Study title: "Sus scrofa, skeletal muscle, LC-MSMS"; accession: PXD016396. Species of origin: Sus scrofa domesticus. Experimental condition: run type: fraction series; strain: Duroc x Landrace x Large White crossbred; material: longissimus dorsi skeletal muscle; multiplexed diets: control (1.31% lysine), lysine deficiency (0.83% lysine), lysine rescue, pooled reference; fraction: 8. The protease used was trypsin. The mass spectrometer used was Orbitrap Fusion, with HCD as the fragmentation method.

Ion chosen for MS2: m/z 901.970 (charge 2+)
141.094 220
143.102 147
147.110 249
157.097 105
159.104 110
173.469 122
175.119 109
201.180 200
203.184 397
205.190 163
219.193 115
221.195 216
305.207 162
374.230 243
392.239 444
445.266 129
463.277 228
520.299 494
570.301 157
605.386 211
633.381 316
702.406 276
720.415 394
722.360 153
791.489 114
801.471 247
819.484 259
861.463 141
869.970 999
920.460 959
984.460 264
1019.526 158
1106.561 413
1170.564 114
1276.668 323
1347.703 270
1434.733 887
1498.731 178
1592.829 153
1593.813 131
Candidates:
- (itraq8)-SAGISVP(ox)GPM(ox)GPSGPR 45%
- (itraq8)-SAGISVP(ox)GP(ox)MGPSGPR 15%
- anything else 40%
Same sequence; the site is what is uncertain.
Explained peaks (best match):
869.970: precursor-64^2
920.460: y10-64
520.299: b3
392.239: b1
720.415: b5
633.381: b4
702.406: b5-18
1347.703: y15-64
984.460: y10
819.484: b6
801.471: b6-18
463.277: b2
605.386: a4
1019.526: y11-64
570.301: y6
445.266: b2-18
791.489: a6
1170.564: y12
175.119: y1